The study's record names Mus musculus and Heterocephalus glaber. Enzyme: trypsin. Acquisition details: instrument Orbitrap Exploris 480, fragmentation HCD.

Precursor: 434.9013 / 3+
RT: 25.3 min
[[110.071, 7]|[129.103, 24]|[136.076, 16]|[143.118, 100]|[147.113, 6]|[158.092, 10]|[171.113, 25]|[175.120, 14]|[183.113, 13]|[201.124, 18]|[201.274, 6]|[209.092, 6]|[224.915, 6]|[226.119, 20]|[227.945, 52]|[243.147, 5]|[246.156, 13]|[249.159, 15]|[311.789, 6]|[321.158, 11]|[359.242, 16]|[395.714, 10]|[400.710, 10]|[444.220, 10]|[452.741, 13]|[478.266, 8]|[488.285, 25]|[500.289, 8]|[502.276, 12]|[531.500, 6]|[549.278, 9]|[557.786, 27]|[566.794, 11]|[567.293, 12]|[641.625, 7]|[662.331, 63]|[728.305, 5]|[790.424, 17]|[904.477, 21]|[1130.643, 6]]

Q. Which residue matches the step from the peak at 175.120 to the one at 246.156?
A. The separation is 71.036, consistent with alanine (A) at residue mass 71.037.

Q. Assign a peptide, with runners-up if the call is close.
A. GLEVNKC(pam)EIAR 0.90

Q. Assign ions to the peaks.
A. 143.118 a2, 158.092 y1-NH3, 171.113 b2, 175.120 y1, 243.147 int NK, 246.156 y2, 359.242 y3, 395.714 y6^2+, 444.220 y7-NH3^2+, 452.741 y7^2+, 488.285 y4, 502.276 y8^2+, 557.786 y9-H2O^2+, 566.794 y9^2+, 567.293 y9^2+ isotope, 662.331 y5, 790.424 y6, 904.477 y7

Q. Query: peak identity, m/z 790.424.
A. Peak m/z 790.424 -> y6: the last 6 residues (KCEIAR), charge 1+.

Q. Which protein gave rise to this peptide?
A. Coronin-1A (Coro1a, O89053, Mus musculus), residues 326 to 336; number of other genes with the same peptide: 1.

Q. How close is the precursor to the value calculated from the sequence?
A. The m/z should be 434.8993 in theory, so the error is +4.5 ppm.

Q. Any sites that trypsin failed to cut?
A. 1 found, after K6.